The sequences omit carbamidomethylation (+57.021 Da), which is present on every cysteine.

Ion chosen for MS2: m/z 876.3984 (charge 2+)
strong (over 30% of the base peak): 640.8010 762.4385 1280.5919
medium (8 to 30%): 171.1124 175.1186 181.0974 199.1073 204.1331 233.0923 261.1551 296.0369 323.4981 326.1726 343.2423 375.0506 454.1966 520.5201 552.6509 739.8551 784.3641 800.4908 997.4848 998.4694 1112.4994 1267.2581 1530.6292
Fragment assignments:
mz,ion
204.1331,y2
261.1551,y3
784.3641,y7
997.4848,y10
1112.4994,y11
1280.5919,y13
640.8010,y13^2+
739.8551,y15^2+
454.1966,b5-H2O
1530.6292,b16-H2O
171.1124,int PT-CO
181.0974,int PT-H2O
199.1073,int PT
Likeliest peptide: EGSPTPADGGVYCTVGGK
Estimated confidence: 90%
Chemical formula: C73H114N20O28S
Cleavages seen: 7 of 17
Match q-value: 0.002
Taxon: Aquifex aeolicus
Precursor neutral mass: 1750.782 Da
Residues the ladder does not order: E1-S3, P4-T5, P6-A7, G9-V11, Y12-V15, G17-K18

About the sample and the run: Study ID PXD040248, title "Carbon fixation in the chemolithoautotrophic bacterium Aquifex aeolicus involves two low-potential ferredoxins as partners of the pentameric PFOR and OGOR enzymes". The sample originates from Aquifex aeolicus. The sample: strain: VF5; material: cells; medium: SME mineral medium with thiosulfate under H2/CO2; time: late exponential phase; extract: total protein extract (5% SDS), S-Trap digestion. Protein cleavage by trypsin. The fragmentation method was HCD, and the measurements were made on Q Exactive.